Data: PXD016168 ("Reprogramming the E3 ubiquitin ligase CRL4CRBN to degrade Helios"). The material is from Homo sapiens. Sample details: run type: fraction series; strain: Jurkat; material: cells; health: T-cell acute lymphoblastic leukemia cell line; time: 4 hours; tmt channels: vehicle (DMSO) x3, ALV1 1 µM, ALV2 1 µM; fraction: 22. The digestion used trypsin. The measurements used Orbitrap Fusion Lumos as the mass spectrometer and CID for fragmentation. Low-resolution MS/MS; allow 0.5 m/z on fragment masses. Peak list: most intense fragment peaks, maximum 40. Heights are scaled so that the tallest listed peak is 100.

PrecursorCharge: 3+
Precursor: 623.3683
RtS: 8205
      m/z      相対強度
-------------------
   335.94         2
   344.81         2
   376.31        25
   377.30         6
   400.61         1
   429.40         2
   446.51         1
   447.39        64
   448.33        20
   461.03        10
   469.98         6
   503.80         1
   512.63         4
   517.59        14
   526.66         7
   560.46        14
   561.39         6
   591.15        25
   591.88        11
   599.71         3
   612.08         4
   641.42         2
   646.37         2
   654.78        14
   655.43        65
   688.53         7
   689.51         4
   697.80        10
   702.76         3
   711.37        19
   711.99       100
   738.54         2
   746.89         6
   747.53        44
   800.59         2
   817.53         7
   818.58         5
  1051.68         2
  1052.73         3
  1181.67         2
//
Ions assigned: 376.31 y1, 377.30 y1 13C, 429.40 y2-H2O, 447.39 y2, 461.03 b6-H2O++, 469.98 b6++, 517.59 b7-H2O++, 560.46 y3, 591.15 b8++, 654.78 b9++, 688.53 y4, 689.51 y4 13C, 711.37 b10++, 746.89 b11++, 817.53 y5, 1051.68 b7
Hits:
- (+229.16)-VHLEETIEQLAK(+229.16) - 0.99
Chemical formula: C78[13C]8H144N18[15N]2O25; Monoisotopic mass: 1867.0821 Da; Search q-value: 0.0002; Order not shown by the fragments: V1-T6